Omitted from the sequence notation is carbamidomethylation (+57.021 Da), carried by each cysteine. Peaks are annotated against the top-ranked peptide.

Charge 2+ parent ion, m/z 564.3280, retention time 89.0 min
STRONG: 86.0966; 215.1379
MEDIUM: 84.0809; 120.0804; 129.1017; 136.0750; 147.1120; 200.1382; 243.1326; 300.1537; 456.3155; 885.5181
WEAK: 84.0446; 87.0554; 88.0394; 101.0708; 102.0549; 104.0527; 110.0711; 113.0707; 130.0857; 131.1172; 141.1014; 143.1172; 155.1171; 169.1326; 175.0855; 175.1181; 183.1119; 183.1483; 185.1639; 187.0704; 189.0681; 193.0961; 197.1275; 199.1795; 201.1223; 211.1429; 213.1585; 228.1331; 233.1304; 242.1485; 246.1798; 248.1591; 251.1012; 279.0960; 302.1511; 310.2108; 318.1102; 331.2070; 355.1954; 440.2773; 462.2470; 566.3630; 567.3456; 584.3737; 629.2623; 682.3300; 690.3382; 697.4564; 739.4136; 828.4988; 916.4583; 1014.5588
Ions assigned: 147.1120 y(1) | 246.1798 y(2) | 456.3155 y(4) | 584.3737 y(5) | 697.4564 y(6) | 828.4988 y(7) | 885.5181 y(8) | 1014.5588 y(9) | 243.1326 b(2) | 300.1537 b(3) | 129.1017 y(1)-H2O | 130.0857 y(1)-NH3 | 567.3456 y(5)-NH3 | 215.1379 a(2) | 183.1483 int PL-CO | 185.1639 int LV-CO | 187.0704 int EG | 189.0681 int GM | 211.1429 int PL | 213.1585 int LV | 242.1485 int LQ | 302.1511 int GML | 310.2108 int PLV | 318.1102 int EGM | 84.0446 imm E-H2O | 84.0809 imm K-NH3 | 86.0966 imm L/I | 101.0708 imm Q | 102.0549 imm E | 104.0527 imm M
Leading candidate: LEGMLQPLVK
ID confidence: 99%
Other possibilities: -
Elemental formula: C51H90N12O14S | Monoisotopic mass: 1126.6420 Da | Error: -0.5 ppm | Matched intensity: 70% | Backbone bonds with an ion: 8 of 9 | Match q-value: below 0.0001 | Organism: Sparus aurata | Order not fixed by the main ion series: P7-L8

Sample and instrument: Organism of origin: Sparus aurata. Sample details: material: skin mucus; treatment: hypoxia. The digesting enzyme was trypsin. Data were collected on Q Exactive.